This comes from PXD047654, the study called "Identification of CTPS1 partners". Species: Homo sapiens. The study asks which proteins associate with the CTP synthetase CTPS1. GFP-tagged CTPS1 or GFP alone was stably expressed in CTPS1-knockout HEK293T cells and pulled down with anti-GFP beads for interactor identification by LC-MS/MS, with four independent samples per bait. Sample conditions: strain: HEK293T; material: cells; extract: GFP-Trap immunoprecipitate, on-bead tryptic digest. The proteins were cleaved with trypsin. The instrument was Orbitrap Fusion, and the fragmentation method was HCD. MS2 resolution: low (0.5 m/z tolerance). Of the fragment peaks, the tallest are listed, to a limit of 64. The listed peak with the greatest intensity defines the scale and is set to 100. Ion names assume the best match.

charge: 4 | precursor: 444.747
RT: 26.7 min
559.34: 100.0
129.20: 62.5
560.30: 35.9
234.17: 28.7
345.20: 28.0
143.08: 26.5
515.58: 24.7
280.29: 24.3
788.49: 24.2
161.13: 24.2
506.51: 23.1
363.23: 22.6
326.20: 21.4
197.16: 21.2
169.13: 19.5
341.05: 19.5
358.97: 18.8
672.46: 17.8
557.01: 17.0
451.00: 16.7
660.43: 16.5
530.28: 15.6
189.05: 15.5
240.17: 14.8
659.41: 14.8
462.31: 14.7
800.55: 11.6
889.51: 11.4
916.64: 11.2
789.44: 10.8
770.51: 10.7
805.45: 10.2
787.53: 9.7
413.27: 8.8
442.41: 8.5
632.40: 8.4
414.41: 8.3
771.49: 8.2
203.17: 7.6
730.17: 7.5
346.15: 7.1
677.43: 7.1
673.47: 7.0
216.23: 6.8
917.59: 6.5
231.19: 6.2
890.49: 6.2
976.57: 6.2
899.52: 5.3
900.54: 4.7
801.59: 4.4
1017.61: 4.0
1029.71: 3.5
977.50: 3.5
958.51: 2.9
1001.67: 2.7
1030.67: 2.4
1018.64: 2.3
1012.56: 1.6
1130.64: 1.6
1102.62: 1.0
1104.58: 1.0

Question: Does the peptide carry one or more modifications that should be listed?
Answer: No reportable modification.

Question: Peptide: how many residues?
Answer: The peptide has 15 residues.

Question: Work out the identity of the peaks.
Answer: 234.17 [y_2 +SK] | 363.23 [y_3 +E] | 462.31 [y_4 +V] | 559.34 [y_5 +P] | 280.29 [y_5++] | 672.46 [y_6 +L] | 800.55 [y_7 +K] | 730.17 [y_12++] | 530.28 [y_13+++ +E] | 189.05 [b_2 +ST] | 976.57 [b_8] | 1104.58 [b_9 +K] | 129.20 [y_1-H2O] | 216.23 [y_2-H2O] | 345.20 [y_3-H2O] | 958.51 [b_8-H2O] | 161.13 [a_2] | 560.30 [y_5 13C] | 673.47 [y_6 13C] | 801.59 [y_7 13C] | 977.50 [b_8 13C]

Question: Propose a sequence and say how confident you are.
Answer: STEFRNIQKLPVESK - very strong

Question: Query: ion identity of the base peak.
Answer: The ion at m/z 559.34 is y_5, corresponding to the last 5 residues (PVESK), charge 1+.

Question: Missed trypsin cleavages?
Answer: 2 in total, after R5 and K9.

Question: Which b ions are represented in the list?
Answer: b2, b8 and b9.